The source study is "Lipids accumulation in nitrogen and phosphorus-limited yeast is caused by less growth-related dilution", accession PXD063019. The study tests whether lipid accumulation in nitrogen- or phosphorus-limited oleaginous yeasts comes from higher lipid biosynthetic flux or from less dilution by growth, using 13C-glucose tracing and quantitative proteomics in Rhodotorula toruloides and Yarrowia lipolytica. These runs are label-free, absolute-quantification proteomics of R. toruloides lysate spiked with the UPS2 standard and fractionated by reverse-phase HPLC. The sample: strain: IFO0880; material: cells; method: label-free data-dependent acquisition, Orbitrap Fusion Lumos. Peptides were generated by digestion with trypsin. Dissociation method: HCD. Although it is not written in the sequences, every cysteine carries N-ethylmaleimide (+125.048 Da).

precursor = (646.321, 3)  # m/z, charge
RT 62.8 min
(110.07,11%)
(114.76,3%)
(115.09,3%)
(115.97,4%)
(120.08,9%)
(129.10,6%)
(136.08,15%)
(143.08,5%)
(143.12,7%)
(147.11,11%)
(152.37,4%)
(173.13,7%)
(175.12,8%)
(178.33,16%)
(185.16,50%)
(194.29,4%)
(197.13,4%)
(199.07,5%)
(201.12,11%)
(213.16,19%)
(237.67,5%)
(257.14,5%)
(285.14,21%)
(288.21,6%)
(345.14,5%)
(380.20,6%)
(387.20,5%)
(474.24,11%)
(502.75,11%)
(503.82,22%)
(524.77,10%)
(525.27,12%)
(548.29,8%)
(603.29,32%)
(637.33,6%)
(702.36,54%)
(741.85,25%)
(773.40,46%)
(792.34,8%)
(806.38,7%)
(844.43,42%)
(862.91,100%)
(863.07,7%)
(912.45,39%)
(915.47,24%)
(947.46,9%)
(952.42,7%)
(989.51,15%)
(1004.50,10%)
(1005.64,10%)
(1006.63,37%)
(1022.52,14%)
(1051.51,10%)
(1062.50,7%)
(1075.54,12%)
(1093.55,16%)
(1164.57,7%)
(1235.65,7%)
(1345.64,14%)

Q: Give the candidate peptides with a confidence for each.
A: IVLEHCTTAAAVECVK
Confidence: 99%

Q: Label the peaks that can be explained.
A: 110.07 immonium H, 115.09 internal-AA-CO, 129.10 y1-H2O, 143.08 internal-AA, 147.11 y1, 185.16 a2, 213.16 b2, 380.20 internal-LEH, 387.20 y6++, 474.24 y3, 502.75 b8-H2O++, 603.29 y4, 702.36 y5, 741.85 y12++, 773.40 y6, 806.38 y13++, 844.43 y7, 862.91 y14++, 912.45 y15++, 915.47 y8, 1004.50 b8-H2O, 1022.52 b8, 1075.54 b9-H2O, 1093.55 b9, 1164.57 b10, 1345.64 y11

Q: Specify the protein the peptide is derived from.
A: BY PROTMAP: gi|472587012|gb|EMS24511.1| dihydroorotase [Rhodosporidium toruloides NP11] gi|647394803|emb|CDR36037.1| RHTO0S01e12794g1_1 [Rhodosporidium toruloides] (FGENESH: predicted gene_2.338, A0A0K3C8W9, Rhodotorula toruloides), residues 210 to 225 (shared; other genes: 3).

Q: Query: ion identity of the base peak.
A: For m/z 862.91, the assignment is y14++: the last 14 residues (LEHCTTAAAVECVK), charge 2+.